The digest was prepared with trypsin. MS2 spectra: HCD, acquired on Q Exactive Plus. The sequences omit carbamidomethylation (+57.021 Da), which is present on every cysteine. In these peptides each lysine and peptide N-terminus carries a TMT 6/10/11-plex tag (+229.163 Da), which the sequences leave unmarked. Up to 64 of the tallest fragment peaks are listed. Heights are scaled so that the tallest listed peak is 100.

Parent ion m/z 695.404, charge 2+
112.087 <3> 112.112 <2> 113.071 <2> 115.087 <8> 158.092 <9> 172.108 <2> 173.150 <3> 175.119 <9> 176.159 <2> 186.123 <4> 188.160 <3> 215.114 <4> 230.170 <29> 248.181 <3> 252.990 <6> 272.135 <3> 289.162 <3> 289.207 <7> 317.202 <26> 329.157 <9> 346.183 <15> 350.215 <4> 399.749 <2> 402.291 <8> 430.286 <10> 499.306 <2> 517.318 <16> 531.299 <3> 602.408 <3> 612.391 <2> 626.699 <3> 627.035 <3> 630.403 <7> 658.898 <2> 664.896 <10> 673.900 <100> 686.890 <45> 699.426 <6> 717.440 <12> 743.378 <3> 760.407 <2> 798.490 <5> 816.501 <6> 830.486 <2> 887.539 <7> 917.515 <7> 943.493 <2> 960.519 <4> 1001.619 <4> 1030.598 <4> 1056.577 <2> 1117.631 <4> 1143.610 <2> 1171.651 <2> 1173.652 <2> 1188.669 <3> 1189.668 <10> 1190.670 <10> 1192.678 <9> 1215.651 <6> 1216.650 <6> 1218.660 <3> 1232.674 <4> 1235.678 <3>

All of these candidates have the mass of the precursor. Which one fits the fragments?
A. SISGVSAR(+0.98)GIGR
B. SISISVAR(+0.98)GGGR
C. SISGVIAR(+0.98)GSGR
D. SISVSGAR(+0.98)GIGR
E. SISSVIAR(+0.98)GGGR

B; SISISVAR(+0.98)GGGR. Match counts for b and y ions: 5 for A, 12 for B, 5 for C, 5 for D and 9 for E.

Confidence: 0.90
Peaks accounted for:
  112.087 imm(R-NH3)
  158.092 y1-NH3
  175.119 y1
  215.114 y2-NH3
  230.170 whole tag
  272.135 y3-NH3
  289.162 y3
  289.207 a1
  317.202 b1
  329.157 y4-NH3
  346.183 y4
  402.291 a2
  430.286 b2
  499.306 b3-H2O
  517.318 b3
  602.408 a4
  612.391 b4-H2O
  630.403 b4
  686.890 prec-NH3²⁺
  699.426 b5-H2O
  717.440 b5
  743.378 y8-NH3
  760.407 y8
  798.490 b6-H2O
  816.501 b6
  887.539 b7
  943.493 y10-NH3
  960.519 y10
  1056.577 y11-NH3